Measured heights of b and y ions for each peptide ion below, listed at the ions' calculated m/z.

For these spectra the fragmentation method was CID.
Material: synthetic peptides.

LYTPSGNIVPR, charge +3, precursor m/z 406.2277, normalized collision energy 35
136.589 3 y2²⁺
175.119 5 y1
186.124 10 y3²⁺
242.666 10 y4²⁺
272.172 97 y2
277.155 8 b2
299.687 6 y5²⁺
328.198 10 y6²⁺
371.240 100 y3
378.202 7 b3
420.240 33 y8²⁺
470.764 100 y9²⁺
475.255 4 b4
484.324 10 y4
552.296 1 y10²⁺
562.287 2 b5
598.367 1 y5
619.309 1 b6
655.389 1 y6
733.352 7 b7
742.421 1 y7
846.436 1 b8

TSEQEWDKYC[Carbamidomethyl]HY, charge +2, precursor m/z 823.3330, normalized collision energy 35
318.130 1 b3
319.140 20 y2
443.182 2 y6²⁺
446.188 6 b4
479.171 14 y3
536.221 3 y7²⁺
575.231 16 b5
584.251 2 b9²⁺
642.234 100 y4
664.772 20 y9²⁺
729.293 27 y10²⁺
732.796 55 b11²⁺
761.310 10 b6
770.329 72 y5
772.809 12 y11²⁺
876.337 24 b7
885.356 36 y6
1004.432 4 b8
1071.435 51 y7
1167.495 18 b9
1200.478 23 y8
1327.526 39 b10
1328.536 17 y9
1457.579 2 y10
1464.585 1 b11

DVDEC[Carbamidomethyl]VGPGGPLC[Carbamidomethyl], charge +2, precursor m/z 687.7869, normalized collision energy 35
215.103 1 b2
292.133 4 y2
330.130 3 b3
389.185 4 y3
446.207 7 y4
459.172 8 b4
503.228 3 y5
600.281 26 y6
619.203 17 b5
657.302 100 y7
718.271 52 b6
756.371 15 y8
775.293 18 b7
872.345 5 b8
916.402 19 y9
929.367 9 b9
986.388 5 b10
1045.444 4 y10
1083.441 3 b11
1160.471 1 y11
1196.525 18 b12
1259.539 1 y12

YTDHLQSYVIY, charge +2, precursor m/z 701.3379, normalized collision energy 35
265.118 1 b2
295.165 34 y2
380.145 1 b3
394.234 4 y3
423.193 1 b7²⁺
504.725 6 b8²⁺
511.769 1 y8²⁺
517.204 1 b4
554.259 82 b9²⁺
557.297 3 y4
569.282 1 y9²⁺
610.801 92 b10²⁺
619.806 1 y10²⁺
630.288 3 b5
644.329 4 y5
758.347 17 b6
772.388 2 y6
845.379 5 b7
885.472 1 y7
1008.442 19 b8
1022.531 1 y8
1107.510 100 b9
1137.557 1 y9
1220.595 18 b10
1238.605 1 y10

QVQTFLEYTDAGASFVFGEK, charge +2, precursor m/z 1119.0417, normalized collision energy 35
333.177 6 y3
356.193 3 b3
457.241 2 b4
480.245 29 y4
506.759 1 y10²⁺
564.272 1 y11²⁺
579.314 13 y5
604.309 5 b5
696.328 1 y13²⁺
717.393 10 b6
726.382 19 y6
813.414 47 y7
817.391 1 y15²⁺
846.436 15 b7
884.451 34 y8
890.925 1 y16²⁺
941.449 89 y17²⁺
941.473 89 y9
1005.478 16 y18²⁺
1009.499 21 b8
1012.510 58 y10
1055.012 10 y19²⁺
1110.547 42 b9
1127.537 38 y11
1225.573 19 b10
1228.584 87 y12
1296.611 24 b11
1353.632 11 b12
1391.648 100 y13
1424.669 25 b13
1511.701 8 b14
1520.690 70 y14
1633.774 55 y15
1658.770 3 b15
1757.838 15 b16
1780.843 16 y16
1881.891 12 y17
1904.906 10 b17
1961.928 1 b18

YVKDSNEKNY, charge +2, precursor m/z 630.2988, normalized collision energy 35
182.081 1 y1
263.139 16 b2
296.124 20 y2
297.150 2 b5²⁺
334.156 1 y5²⁺
354.172 1 b6²⁺
377.672 1 y6²⁺
391.234 4 b3
418.693 1 b7²⁺
424.219 14 y3
435.185 1 y7²⁺
482.740 12 b8²⁺
499.233 100 y8²⁺
506.261 22 b4
539.762 64 b9²⁺
548.767 32 y9²⁺
553.262 6 y4
593.293 4 b5
667.305 5 y5
707.336 7 b6
754.337 24 y6
836.378 23 b7
869.364 39 y7
964.473 57 b8
997.458 45 y8
1078.516 1 b9
1096.527 3 y9

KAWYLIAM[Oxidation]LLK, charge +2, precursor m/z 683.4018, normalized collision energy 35
200.139 4 b2
260.197 10 y2
296.180 1 y5²⁺
373.281 9 y3
386.219 16 b3
388.229 4 b6²⁺
409.264 1 y7²⁺
490.796 10 y8²⁺
497.265 9 b8²⁺
520.316 25 y4
549.282 42 b4
553.807 10 b9²⁺
583.836 12 y9²⁺
591.353 67 y5
610.349 6 b10²⁺
619.354 10 y10²⁺
662.366 55 b5
704.438 72 y6
775.450 49 b6
817.522 78 y7
846.487 20 b7
980.585 75 y8
993.523 23 b8
1106.607 37 b9
1166.664 100 y9
1219.691 53 b10
1237.701 98 y10

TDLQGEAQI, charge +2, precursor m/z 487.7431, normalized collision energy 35
217.082 1 b2
260.160 4 y2
330.166 4 b3
331.198 71 y3
458.225 23 b4
460.240 22 y4
515.246 2 b5
517.262 21 y5
644.289 100 b6
645.320 40 y6
715.326 6 b7
758.404 1 y7
843.384 21 b8
873.431 1 y8

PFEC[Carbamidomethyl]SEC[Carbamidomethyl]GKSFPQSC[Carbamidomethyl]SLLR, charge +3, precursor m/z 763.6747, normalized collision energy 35
245.128 4 b2
288.203 1 y2
368.195 1 y6²⁺
374.171 11 b3
401.287 2 y3
432.224 1 y7²⁺
480.750 38 y8²⁺
488.319 4 y4
534.202 7 b4
548.215 1 b9²⁺
554.284 6 y9²⁺
591.731 6 b10²⁺
648.350 9 y5
661.848 4 y11²⁺
665.266 9 b11²⁺
690.359 18 y12²⁺
735.382 29 y6
750.276 11 b6
770.374 3 y13²⁺
777.821 1 b13²⁺
821.337 3 b14²⁺
834.895 8 y14²⁺
863.440 11 y7
878.411 28 y15²⁺
901.353 1 b15²⁺
910.307 5 b7
944.869 2 b16²⁺
958.427 49 y16²⁺
960.493 78 y8
967.328 6 b8
1001.411 2 b17²⁺
1022.948 100 y17²⁺
1057.953 2 b18²⁺
1095.423 8 b9
1107.562 7 y9
1182.455 3 b10
1194.594 11 y10
1322.688 1 y11
1329.524 18 b11
1379.710 1 y12
1539.741 1 y13
1554.635 1 b13
1755.815 1 y15

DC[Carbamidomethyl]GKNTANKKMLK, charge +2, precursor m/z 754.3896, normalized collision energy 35
260.197 4 y2
276.065 18 b2
333.086 1 b3
374.158 22 b7²⁺
381.239 3 y6²⁺
391.237 13 y3
431.180 2 b8²⁺
461.181 6 b4
467.281 5 y8²⁺
495.227 12 b9²⁺
519.332 6 y4
524.303 4 y9²⁺
559.275 4 b10²⁺
575.224 6 b5
588.350 6 y10²⁺
647.427 16 y5
676.272 9 b6
681.337 9 b12²⁺
696.876 100 y12²⁺
747.309 2 b7
761.470 3 y6
832.507 11 y7
861.352 3 b8
933.555 5 y8
989.447 5 b9
1047.598 2 y9
1117.542 24 b10
1175.693 2 y10
1232.714 6 y11
1248.582 4 b11
1361.666 16 b12